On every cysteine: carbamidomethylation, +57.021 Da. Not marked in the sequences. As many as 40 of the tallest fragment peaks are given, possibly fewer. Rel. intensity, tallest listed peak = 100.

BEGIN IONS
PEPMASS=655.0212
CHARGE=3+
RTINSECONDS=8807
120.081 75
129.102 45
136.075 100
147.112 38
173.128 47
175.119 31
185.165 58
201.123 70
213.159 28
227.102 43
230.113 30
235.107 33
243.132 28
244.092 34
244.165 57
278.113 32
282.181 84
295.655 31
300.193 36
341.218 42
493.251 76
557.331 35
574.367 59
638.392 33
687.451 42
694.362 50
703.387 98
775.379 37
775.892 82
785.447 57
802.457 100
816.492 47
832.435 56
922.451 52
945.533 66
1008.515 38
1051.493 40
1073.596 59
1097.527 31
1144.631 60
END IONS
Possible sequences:
1. LSVLYNEAQEELSALRK [near certain, 99%]
Chemical formula: C86H143N23O29; Share of listed intensity explained: 54%; Backbone bonds with an ion: 11 of 16; Protein: Centrosomal protein of 135 kDa (CEP135, Q66GS9)
Labelled peaks: y1-H2O 129.10; imm Y 136.08; y1 147.11; a2 173.13; int(VL-CO) 185.17; b2 201.12; int(VL) 213.16; int(EL) 243.13; int(NE) 244.09; int(YN) 278.11; b3-H2O 282.18; b3 300.19; y5 574.37; y6 687.45; y12^2 694.36; y13^2 775.89; y7 816.49; y14^2 832.44; y8 945.53; y9 1073.60; y10 1144.63

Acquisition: In terms of species, the sample is from Homo sapiens. Protein cleavage by trypsin. Fragmentation | HCD.